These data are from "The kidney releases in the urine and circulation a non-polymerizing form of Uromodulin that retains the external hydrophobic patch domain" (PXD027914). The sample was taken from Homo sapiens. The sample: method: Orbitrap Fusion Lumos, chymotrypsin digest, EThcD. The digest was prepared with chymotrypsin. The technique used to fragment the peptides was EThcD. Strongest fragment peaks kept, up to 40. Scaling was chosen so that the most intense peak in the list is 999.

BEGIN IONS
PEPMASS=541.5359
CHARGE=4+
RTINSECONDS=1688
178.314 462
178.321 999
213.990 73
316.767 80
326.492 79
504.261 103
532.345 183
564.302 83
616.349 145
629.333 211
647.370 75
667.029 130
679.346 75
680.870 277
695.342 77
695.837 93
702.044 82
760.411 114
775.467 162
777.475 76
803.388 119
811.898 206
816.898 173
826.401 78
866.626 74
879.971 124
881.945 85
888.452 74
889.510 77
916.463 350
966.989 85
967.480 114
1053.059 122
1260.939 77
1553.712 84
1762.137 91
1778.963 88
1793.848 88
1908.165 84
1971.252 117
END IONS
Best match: LTTAKDKNRWEDPGKQLY (prob. 99%)
Monoisotopic mass: 2162.1120 Da
Explained intensity: 35%
Source protein: Complement C3 (C3, P01024)
Residues: 1211-1228
Protein's organism: Homo sapiens
Observed mass: 2162.114 Da
Stretches of unproven order: L1-T2, A4-K5, R9-W10, D12-Q16
Fragment ions: 532.35 c5, 616.35 c10^2+, 629.33 c16^3+, 647.37 c6, 667.03 c17^3+, 680.87 c11^2+, 695.34 z11^2+, 775.47 c7, 803.39 y7-17, 816.90 z13^2+, 889.51 c8, 916.46 z15^2+, 966.99 z16^2+